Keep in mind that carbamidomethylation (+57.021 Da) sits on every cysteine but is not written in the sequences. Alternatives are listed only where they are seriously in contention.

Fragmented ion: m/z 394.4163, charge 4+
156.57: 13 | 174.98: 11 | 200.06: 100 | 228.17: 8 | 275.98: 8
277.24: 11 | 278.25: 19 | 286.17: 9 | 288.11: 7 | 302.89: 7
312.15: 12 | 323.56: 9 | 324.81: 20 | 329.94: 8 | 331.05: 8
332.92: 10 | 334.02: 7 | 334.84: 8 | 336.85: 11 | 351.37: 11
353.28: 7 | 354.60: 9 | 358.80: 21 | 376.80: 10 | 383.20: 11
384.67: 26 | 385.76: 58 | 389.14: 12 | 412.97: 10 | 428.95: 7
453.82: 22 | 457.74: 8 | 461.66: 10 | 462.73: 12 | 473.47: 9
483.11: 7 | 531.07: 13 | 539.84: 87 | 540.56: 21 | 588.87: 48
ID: RRHES(+79.97)EEGDSHR [confident]
Modified residues: phosphorylation on S5; Error: -1.4 ppm; Share of listed intensity explained: 45%; Cleavages seen: 4 of 11; Protein: Pre-mRNA 3'-end-processing factor FIP1 (Fip1l1, Q9D824); Location: 537-548; Precursor neutral mass: 1573.636 Da; Residues whose order the peaks leave open: R1-G8
Peak annotations: 200.06 = y3^2+, 539.84 = b9-98^2+, 588.87 = b9^2+, 453.82 = b7-98^2+, 324.81 = b5-98^2+, 531.07 = b8^2+, 312.15 = y2, 174.98 = y1, 302.89 = b7-98^3+

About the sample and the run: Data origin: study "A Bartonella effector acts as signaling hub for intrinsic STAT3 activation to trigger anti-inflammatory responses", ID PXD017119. Sample: Mus musculus. Mouse dendritic-like JAWS II cells were induced to express GFP-fused Bartonella henselae effector BepD constructs. Phosphoproteomics was used to identify signaling changes, including STAT3 stimulation. Experimental condition: strain: JAWS II; extract: TiO2 phosphopeptide enrichment. Run on LTQ Orbitrap Elite. The fragment scans are low resolution (about ±0.5 m/z).